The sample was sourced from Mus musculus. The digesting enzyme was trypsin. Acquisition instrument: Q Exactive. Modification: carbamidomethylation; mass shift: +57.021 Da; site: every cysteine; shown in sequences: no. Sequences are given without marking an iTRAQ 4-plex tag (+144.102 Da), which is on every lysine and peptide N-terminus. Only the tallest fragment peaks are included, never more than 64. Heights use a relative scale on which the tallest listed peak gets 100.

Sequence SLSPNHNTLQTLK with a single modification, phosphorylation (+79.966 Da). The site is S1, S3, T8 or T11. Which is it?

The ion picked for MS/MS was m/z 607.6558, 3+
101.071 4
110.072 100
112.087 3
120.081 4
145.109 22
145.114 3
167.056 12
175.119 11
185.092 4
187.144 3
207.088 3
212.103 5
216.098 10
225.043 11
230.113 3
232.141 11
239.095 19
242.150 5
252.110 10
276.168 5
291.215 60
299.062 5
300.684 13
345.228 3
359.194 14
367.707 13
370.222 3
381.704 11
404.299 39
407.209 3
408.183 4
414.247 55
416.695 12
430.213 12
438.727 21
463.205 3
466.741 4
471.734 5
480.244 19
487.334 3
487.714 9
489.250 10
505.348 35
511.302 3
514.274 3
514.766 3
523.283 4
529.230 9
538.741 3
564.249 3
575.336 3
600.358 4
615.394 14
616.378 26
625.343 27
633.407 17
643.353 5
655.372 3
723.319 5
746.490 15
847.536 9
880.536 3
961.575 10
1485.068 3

The observation of b1 at 232.141 and b2 at 345.228 is consistent with S3 and inconsistent with S1. The modification must be on S3, not on T8, to fit b7++ at 487.714, y6 at 847.536 and y7 at 961.575. y3 at 505.348, y4 at 633.407 and y5 at 746.490 can be explained by S3 but not by T11. The modification lies on S3, hence SLS(ph)PNHNTLQTLK.

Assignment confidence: firm, 99%
Matched peaks:
101.071,Imm-Q
110.072,Imm-H
145.109,cleaved tag
212.103,int. PN
216.098,int. NT
230.113,int. QT
232.141,b1
242.150,int. LQ
252.110,int. NH
291.215,y1
345.228,b2
381.704,b6-H3PO4++
404.299,y2
414.247,b3-H3PO4
438.727,b7-H3PO4++
463.205,int. PNHN
487.334,y3-H2O
487.714,b7++
489.250,b8-H3PO4++
505.348,y3
511.302,b4-H3PO4
529.230,b8-H2O++
564.249,int. PNHNT
615.394,y4-H2O
616.378,y4-NH3
625.343,b5-H3PO4
633.407,y4
655.372,y10++
723.319,b5
746.490,y5
847.536,y6
961.575,y7